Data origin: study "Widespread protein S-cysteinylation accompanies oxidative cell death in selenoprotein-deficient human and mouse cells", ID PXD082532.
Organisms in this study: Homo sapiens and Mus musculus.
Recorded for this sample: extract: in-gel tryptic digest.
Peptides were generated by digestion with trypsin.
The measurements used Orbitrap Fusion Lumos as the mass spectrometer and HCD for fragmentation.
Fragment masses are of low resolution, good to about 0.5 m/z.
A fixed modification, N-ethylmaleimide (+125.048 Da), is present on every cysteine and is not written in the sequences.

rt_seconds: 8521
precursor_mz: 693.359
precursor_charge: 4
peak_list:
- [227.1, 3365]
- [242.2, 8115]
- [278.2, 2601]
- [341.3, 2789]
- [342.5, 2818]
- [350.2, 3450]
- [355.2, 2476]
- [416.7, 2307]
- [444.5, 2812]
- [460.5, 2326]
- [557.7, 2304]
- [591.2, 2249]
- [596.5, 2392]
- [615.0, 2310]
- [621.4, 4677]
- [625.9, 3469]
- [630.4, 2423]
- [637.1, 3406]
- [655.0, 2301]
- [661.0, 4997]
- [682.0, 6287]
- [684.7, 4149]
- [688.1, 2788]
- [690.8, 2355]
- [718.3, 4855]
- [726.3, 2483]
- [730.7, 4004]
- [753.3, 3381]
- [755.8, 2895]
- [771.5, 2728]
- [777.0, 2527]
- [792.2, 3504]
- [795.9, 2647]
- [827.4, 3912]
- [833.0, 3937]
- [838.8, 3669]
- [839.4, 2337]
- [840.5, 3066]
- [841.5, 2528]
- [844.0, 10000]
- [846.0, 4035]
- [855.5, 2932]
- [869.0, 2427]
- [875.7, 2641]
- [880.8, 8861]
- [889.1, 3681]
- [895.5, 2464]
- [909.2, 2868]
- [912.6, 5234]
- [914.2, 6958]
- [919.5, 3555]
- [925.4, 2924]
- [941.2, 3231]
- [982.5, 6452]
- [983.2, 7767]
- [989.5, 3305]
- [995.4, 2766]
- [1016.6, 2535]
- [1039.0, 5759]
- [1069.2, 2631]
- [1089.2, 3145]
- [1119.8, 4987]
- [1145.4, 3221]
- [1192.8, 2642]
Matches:
#1 IQLQLVLHAGDTTNFHFSNESTAVK, confident, 99%
PTMs: none
Molecular formula: C123H192N34O39
Calculated mass: 2769.4086 Da
Backbone bonds with an ion: 12 of 24
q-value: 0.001
Neutral mass: 2769.407 Da
Residues the ladder does not order: I1-Q2, Q4-L5, H8-A9, G10-D11, F15-H16, F17-N19, E20-V24
Peak assignments: 242.2 b2, 355.2 b3, 596.5 b5, 655.0 y18^3+, 690.8 y12^2+, 753.3 b14^2+, 792.2 y14^2+, 844.0 y23^3+, 869.0 y16-H2O^2+, 875.7 b24^3+, 982.5 y9, 1016.6 b9, 1039.0 y19^2+, 1069.2 b19^2+